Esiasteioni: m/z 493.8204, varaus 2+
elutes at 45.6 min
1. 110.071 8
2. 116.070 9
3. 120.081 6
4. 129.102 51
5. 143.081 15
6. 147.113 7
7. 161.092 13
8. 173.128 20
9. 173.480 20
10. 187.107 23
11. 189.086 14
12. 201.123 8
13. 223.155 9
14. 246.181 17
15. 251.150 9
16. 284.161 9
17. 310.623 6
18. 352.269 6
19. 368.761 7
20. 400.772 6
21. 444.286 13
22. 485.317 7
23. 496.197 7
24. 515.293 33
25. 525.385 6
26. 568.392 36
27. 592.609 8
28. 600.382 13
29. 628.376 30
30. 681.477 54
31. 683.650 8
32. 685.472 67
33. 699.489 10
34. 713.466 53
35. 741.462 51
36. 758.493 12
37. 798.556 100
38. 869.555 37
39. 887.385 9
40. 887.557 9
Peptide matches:
1. STLGRIIKV (firm, 98%)
Modified residues: none
Molecular formula: C44H83N13O12
Theoretical neutral mass: 985.6284 Da
Mass error: -2.2 ppm
Intensity explained: 53%
Bonds covered: 6 of 8
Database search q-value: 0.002
Protein's organism: Homo sapiens
Precursor neutral mass: 985.626 Da
Annotated peaks: {"161.092": "a2", "189.086": "b2", "246.181": "y2", "284.161": "b3-H2O", "515.293": "b5", "600.382": "a6", "628.376": "b6", "685.472": "y6", "713.466": "a7", "741.462": "b7", "798.556": "y7", "869.555": "b8"}

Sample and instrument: In terms of species, the sample is from Homo sapiens. The sample: run type: fraction series; strain: SK-N-MC expressing HLA-A*02:01; material: cells; health: Ewing sarcoma; treatment: untreated; extract: HLA class I peptides (bb7.2 immunoprecipitation); fraction: 10. These peptides were analyzed without prior protease digestion. The experiment used Orbitrap Fusion as its mass spectrometer.